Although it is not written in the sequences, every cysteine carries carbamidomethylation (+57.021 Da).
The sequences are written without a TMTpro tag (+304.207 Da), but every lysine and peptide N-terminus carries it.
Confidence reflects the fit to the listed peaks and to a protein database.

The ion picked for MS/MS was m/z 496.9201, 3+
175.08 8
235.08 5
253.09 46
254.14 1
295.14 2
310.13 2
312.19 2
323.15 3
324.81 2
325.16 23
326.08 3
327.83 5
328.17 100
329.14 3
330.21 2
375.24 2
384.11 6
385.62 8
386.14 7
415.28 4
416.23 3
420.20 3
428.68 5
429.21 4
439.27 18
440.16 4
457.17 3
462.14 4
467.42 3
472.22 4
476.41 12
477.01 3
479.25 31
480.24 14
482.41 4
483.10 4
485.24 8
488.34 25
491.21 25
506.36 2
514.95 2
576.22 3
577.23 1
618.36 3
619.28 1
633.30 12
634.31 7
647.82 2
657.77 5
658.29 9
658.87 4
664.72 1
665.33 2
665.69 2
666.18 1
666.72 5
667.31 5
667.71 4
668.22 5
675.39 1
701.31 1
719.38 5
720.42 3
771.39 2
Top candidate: AQGGTHGGTQDR
Chance of being right: 90%
Calculated monoisotopic mass: 1487.7402 Da
Mass error: -1.1 ppm
Explained intensity: 26%
Backbone bonds with an ion: 6 of 11
Protein: FHA domain-containing protein (KY5_3135, A0A291Q9K2)
Residues: 307-318
Species: Streptomyces formicae
Precursor neutral mass: 1487.738 Da
What each peak is:
* 253.09 = b2^2+
* 491.21 = precursor-H2O^3+
* 633.30 = y6
* 476.41 = a2
* 658.29 = b11^2+
* 385.62 = y7^2+
* 175.08 = y1
* 719.38 = b5
* 576.22 = y5
* 618.36 = b4
* 577.23 = y5 13C

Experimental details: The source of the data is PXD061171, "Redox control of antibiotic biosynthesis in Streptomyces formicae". This sample is of Streptomyces formicae origin. Conditions of this sample: material: whole-cell biomass; medium: SFM agar; time: 5 days growth. Proteins were digested with trypsin. MS/MS on Orbitrap Eclipse, fragmentation by CID. MS2 resolution: low (0.5 m/z tolerance).